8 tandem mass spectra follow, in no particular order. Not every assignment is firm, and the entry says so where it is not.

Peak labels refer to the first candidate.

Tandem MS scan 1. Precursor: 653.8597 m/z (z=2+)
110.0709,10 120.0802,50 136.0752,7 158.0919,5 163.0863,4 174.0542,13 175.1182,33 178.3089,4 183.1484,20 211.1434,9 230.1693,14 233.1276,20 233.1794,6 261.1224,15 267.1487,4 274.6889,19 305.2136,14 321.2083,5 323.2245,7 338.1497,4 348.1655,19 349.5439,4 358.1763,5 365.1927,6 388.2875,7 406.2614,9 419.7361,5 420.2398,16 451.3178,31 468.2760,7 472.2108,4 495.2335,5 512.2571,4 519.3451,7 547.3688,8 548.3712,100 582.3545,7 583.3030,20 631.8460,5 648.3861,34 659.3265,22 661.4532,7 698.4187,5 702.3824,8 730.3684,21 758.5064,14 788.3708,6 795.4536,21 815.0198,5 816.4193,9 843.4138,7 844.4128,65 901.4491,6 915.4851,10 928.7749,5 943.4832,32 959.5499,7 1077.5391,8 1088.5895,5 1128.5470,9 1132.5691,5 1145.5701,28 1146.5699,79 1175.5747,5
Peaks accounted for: y1 +R = 175.1182, y2 +W[+3.9949] = 365.1927, y3 +F = 512.2571, y4 +F = 659.3265, y5 +E = 788.3708, y6 +L = 901.4491, b1 +[+304.2071]-T = 406.2614, b2 +L = 519.3451, b3 +E = 648.3861, b4 +F = 795.4536, y1-17 = 158.0919, y2-17 = 348.1655, y3-17 = 495.2335, immonium F = 120.0802, tag ion = 305.2136
Rank 1: [+304.2071]-TLEFFW[+3.9949]R [0.90]
Formula: C57[13C]7H92N12[15N]2O15; Theoretical neutral mass: 1305.7042 Da; Precursor mass error: +0.5 ppm; Share of listed intensity explained: 25%; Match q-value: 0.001; Source protein: Alpha-mannosidase 2 (Man2a1, P27046); Organism: Mus musculus

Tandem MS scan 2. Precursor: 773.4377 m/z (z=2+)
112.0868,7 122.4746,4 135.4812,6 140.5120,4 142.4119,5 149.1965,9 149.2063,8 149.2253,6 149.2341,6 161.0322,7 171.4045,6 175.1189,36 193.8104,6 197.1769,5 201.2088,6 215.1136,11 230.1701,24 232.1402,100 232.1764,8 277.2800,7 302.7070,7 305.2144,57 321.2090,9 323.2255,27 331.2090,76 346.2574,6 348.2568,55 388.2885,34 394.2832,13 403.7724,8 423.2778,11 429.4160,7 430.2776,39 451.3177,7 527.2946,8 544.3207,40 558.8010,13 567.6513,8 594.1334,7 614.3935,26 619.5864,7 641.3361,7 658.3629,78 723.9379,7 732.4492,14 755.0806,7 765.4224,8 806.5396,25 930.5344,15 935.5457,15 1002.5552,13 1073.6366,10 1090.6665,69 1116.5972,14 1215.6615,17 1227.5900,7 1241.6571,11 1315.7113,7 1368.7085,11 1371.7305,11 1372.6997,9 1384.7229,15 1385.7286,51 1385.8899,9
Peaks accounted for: y1 +R = 175.1189, y2 +G = 232.1402, y3 +V = 331.2090, y4 +V = 430.2776, y5 +N = 544.3207, y6 +N = 658.3629, y7 +K[+304.2071] = 1090.6665, b3 +[+304.2071]-C[+47.9847]K[+304.2071]N = 1002.5552, b4 +N = 1116.5972, b4(2+) = 558.8010, b5 +V = 1215.6615, y2-17 = 215.1136, y5-17 = 527.2946, y6-17 = 641.3361, y7-17 = 1073.6366, immonium R-17 = 112.0868, tag ion = 305.2144
Rank 1: [+304.2071]-C[+47.9847]K[+304.2071]NNVVGR [0.40]

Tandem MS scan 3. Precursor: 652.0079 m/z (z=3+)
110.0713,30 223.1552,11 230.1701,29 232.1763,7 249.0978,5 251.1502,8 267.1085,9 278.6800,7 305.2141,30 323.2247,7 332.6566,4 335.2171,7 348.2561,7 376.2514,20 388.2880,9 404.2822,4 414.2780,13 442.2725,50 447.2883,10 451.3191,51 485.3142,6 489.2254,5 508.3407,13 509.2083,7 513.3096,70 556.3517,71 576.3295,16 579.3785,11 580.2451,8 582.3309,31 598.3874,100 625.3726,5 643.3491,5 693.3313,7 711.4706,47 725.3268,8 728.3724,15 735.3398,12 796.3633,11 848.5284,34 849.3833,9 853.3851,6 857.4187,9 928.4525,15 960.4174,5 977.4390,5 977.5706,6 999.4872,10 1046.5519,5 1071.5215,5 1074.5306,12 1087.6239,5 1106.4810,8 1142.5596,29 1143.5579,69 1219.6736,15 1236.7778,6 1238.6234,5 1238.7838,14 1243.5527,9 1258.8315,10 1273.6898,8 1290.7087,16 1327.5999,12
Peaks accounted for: y1 +K[+304.2071] = 451.3191, y2 +F = 598.3874, y3 +I = 711.4706, y4 +H = 848.5284, y5 +E = 977.5706, y7 +NQ = 1219.6736, y8 +A = 1290.7087, b1 +[+304.2071]-H = 442.2725, b2 +A = 513.3096, b3(2+) +C[+47.9847] = 332.6566, b4 +A = 735.3398, b5 +N = 849.3833, b6 +Q = 977.4390, b6(2+) = 489.2254, b7 +E = 1106.4810, b8 +H = 1243.5527, y6-18 = 1087.6239, y8-17 = 1273.6898, b6-17 = 960.4174, a1 = 414.2780, a2 = 485.3142, HI-28 internal = 223.1552, EH-18 internal = 249.0978, HI internal = 251.1502, EH internal = 267.1085, NQEH internal = 509.2083, immonium H = 110.0713, tag ion = 305.2141
Rank 1: [+304.2071]-HAC[+47.9847]ANQEHIFK[+304.2071] [0.40]

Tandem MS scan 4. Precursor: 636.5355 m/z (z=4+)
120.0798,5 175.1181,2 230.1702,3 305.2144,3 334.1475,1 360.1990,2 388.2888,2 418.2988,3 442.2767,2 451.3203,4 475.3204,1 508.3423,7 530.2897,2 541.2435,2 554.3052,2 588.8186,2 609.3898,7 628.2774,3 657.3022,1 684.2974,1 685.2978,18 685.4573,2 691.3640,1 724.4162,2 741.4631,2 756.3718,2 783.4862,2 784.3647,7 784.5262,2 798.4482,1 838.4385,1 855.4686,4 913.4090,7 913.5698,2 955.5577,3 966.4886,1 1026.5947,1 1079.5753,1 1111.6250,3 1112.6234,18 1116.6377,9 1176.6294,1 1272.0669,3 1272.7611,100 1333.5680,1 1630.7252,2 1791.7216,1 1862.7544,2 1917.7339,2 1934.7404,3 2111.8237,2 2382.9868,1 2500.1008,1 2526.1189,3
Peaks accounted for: none made
Rank 1: unknown

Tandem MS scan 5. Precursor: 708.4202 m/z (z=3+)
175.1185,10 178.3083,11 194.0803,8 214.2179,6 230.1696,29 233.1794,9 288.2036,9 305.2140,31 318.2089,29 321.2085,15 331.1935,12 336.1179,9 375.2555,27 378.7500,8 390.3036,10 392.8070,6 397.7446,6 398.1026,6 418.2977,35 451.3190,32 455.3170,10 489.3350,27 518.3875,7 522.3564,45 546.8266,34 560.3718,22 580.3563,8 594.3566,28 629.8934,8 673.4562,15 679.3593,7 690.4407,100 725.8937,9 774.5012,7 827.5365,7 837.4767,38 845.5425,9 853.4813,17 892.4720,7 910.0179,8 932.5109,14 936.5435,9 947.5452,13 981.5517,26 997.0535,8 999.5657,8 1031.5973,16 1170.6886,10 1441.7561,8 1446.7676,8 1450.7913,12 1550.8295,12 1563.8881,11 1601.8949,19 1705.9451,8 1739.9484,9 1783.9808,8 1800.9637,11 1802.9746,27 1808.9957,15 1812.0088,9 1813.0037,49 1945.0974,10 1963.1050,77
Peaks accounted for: y1 +K[+304.2071] = 451.3190, y2 +A = 522.3564, y4 +PW[+31.9898] = 837.4767, y5 +V = 936.5435, y6(2+) +R = 546.8266, y10 = 1450.7913, y10(2+) = 725.8937, y11 +L = 1563.8881, y13 +AA = 1705.9451, y13(2+) = 853.4813, b1 +[+304.2071]-L = 418.2977, b2 +A = 489.3350, b3 +A = 560.3718, b4 +L = 673.4562, b5 +T = 774.5012, b6 +A = 845.5425, b8 +AD = 1031.5973, b9(2+) +R = 594.3566, b12 +VPW[+31.9898] = 1601.8949, b6-18 = 827.5365, b9-17 = 1170.6886, a1 = 390.3036, tag ion = 305.2140
Rank 1: [+304.2071]-LAALTAADRVPW[+31.9898]AK[+304.2071] [0.90]
Formula: C84[13C]14H161N21[15N]4O26; Theoretical neutral mass: 2122.2396 Da; Precursor mass error: -0.4 ppm; Share of listed intensity explained: 40%; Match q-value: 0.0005; Source protein: Carnitine O-palmitoyltransferase 1, liver isoform (Cpt1a, P97742); Organism: Mus musculus

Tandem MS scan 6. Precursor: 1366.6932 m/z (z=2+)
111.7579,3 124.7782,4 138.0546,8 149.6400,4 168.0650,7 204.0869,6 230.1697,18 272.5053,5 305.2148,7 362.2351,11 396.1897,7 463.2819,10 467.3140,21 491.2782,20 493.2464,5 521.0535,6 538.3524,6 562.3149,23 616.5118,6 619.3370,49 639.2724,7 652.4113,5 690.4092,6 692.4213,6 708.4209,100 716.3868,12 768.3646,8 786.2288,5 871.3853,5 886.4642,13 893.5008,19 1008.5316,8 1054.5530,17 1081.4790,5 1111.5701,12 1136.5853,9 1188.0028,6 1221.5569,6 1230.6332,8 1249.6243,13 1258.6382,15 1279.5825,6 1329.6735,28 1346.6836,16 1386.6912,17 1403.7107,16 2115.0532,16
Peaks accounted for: y4 = 692.4213, y11 = 1346.6836, y12 +G = 1403.7107, b1 +[+304.2071]-G = 362.2351, b2 +E = 491.2782, b3 +A = 562.3149, b4 +G = 619.3370, b5 +P = 716.3868, b7 +P[+15.9949]G = 886.4642, b9 +PA = 1054.5530, b10 +G = 1111.5701, b11 +F = 1258.6382, b12 +A = 1329.6735, b13 +G = 1386.6912, a2 = 463.2819, P[+15.9949]GPAG internal = 396.1897, tag ion = 305.2148
Rank 1: [+304.2071]-GEAGPP[+15.9949]GPAGFAGP[+15.9949]P[+15.9949]GADGQP[+15.9949]GAK[+304.2071] [0.75]

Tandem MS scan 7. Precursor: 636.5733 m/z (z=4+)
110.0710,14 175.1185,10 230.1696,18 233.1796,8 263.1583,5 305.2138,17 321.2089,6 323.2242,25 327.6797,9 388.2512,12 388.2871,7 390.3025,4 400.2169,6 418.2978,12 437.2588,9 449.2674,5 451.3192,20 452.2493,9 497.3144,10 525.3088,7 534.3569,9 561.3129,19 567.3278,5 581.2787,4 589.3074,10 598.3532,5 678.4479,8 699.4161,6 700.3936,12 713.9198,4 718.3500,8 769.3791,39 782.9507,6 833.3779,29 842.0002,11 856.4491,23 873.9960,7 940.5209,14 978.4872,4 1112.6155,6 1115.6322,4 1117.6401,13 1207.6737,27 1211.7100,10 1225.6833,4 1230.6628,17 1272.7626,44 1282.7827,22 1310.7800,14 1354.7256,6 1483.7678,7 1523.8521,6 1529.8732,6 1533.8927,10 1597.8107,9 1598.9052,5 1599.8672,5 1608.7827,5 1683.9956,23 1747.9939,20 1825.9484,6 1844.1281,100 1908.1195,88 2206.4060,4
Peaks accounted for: y1 +R = 175.1185, y7 = 1225.6833, y8 +E = 1354.7256, y9 +E = 1483.7678, y10 +N = 1597.8107, b1 +[+304.2071]-M[+15.9949] = 452.2493, b2 +H = 589.3074, b3 +E = 718.3500, b4 +D = 833.3779, y7-18 = 1207.6737, b2-64 = 525.3088, b4-64 = 769.3791, a2 = 561.3129, immonium H = 110.0710, tag ion = 305.2138
Rank 1: [+304.2071]-M[+15.9949]HEDINEEW[+15.9949]ISDK[+304.2071]TR [0.70]

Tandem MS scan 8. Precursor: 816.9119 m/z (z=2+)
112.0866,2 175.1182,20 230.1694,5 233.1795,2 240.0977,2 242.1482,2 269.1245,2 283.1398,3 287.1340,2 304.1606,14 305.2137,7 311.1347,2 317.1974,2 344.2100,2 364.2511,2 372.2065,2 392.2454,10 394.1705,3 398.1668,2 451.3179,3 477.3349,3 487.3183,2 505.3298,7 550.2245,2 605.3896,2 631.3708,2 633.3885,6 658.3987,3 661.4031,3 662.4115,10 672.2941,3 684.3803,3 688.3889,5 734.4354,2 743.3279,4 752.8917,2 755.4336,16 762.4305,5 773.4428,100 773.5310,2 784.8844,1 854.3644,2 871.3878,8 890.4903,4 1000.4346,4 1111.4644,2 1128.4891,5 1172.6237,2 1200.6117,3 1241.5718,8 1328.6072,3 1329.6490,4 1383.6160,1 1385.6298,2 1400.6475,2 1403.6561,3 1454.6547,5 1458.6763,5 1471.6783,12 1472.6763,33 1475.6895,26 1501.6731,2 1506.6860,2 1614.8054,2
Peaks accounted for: y1 +R = 175.1182, y2 +E = 304.1606, y6 = 672.2941, y7 +A = 743.3279, y8 +Q = 871.3878, y9 +E = 1000.4346, y10 +Q = 1128.4891, y11 +L = 1241.5718, b1 +[+304.2071]-S = 392.2454, b2 +L = 505.3298, b3 +Q = 633.3885, b4 +E = 762.4305, b5 +Q = 890.4903, b9 = 1200.6117, b10 +E = 1329.6490, y2-17 = 287.1340, y8-17 = 854.3644, y10-17 = 1111.4644, b2-18 = 487.3183, a1 = 364.2511, a2 = 477.3349, a3 = 605.3896, a4 = 734.4354, a9 = 1172.6237, AD[-18.0106]A internal = 240.0977, AD[-18.0106]AA internal = 311.1347, immonium R-17 = 112.0866, tag ion = 305.2137
Rank 1: [+304.2071]-SLQEQAD[-18.0106]AAEER [0.60] or [+304.2071]-SLQEQADAAE[-18.0106]ER [0.30]
The doubt is over which residue is modified.
Source protein: Tropomyosin 1, alpha (Tpm1, E9Q455); Organism: Mus musculus

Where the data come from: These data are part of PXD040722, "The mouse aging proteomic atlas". The biological material was derived from Mus musculus. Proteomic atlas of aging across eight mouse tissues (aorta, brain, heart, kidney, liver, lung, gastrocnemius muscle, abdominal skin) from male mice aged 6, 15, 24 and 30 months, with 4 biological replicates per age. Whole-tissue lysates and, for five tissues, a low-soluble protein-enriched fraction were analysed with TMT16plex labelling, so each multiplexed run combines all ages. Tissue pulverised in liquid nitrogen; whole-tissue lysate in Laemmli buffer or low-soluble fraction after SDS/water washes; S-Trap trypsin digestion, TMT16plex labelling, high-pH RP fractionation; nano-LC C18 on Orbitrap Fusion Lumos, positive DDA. Digestion enzyme: trypsin. Instrument of acquisition: Orbitrap Fusion Lumos.